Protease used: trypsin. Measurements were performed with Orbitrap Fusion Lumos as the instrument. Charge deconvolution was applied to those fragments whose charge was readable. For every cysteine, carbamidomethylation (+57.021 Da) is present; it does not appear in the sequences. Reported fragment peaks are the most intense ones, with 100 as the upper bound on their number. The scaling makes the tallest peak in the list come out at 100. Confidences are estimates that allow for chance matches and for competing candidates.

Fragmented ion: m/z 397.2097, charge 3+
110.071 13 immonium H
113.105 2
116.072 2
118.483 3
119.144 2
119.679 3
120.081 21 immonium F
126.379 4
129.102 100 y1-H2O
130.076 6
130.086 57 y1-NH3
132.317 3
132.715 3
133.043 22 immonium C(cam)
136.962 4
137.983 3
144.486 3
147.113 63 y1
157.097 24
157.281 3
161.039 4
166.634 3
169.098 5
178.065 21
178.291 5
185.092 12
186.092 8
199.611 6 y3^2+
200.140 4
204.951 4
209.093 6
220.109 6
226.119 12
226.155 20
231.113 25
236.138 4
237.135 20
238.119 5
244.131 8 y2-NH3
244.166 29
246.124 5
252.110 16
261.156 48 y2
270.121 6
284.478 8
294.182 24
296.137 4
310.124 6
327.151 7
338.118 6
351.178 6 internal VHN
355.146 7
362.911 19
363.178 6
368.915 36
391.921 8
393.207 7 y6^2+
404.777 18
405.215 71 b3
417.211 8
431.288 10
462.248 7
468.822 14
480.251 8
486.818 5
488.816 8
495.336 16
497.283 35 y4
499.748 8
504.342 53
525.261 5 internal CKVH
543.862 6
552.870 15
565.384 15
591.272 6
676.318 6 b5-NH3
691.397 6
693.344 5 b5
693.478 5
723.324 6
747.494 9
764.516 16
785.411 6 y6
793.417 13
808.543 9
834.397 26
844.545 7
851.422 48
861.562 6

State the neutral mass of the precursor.
Applying (m/z − 1.00728) × 3 yields 1188.607 Da.

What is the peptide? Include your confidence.
EFKCKVHNK - fairly high

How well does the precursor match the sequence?
A theoretical m/z of 397.2097 puts the error at -0.1 ppm.

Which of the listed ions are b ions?
b3 and b5.